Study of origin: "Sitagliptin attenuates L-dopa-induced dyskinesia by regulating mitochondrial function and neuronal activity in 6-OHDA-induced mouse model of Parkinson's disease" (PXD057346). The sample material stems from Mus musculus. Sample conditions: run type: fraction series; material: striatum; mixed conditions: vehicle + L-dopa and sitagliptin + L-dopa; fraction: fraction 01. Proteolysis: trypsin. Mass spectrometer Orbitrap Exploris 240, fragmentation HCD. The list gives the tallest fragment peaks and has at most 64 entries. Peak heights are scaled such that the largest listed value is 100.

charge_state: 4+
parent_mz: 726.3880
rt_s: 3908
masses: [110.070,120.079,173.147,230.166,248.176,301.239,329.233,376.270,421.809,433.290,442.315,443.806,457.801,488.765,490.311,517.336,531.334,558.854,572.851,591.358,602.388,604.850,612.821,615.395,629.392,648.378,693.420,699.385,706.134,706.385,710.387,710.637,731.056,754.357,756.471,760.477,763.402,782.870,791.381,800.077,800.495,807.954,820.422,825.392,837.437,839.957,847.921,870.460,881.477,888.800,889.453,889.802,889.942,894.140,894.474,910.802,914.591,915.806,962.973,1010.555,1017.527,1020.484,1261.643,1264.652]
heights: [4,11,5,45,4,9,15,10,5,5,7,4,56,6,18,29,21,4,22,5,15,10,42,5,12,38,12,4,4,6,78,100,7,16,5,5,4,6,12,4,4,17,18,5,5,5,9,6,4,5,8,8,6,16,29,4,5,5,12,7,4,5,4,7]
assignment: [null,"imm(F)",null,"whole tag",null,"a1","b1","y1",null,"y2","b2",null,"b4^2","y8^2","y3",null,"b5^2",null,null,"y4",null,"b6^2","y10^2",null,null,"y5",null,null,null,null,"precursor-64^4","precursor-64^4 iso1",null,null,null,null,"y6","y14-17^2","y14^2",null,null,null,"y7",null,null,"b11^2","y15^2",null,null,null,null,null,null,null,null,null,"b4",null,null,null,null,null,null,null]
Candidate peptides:
- [+229.1629]-VIK[+229.1629]DFM[+15.9949]IQGGDFTRGDGTGGK[+229.1629] - confident, 99%
Modifications: a TMT 6/10/11-plex tag on the N-terminus, a TMT 6/10/11-plex tag on K3, oxidation on M6 and a TMT 6/10/11-plex tag on K21
Chemical formula: C119[13C]12H211N30[15N]3O38S
Monoisotopic mass: 2901.5627 Da
Share of listed intensity explained: 62%
Bonds covered: 15 of 20
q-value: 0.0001
Taxon: Mus musculus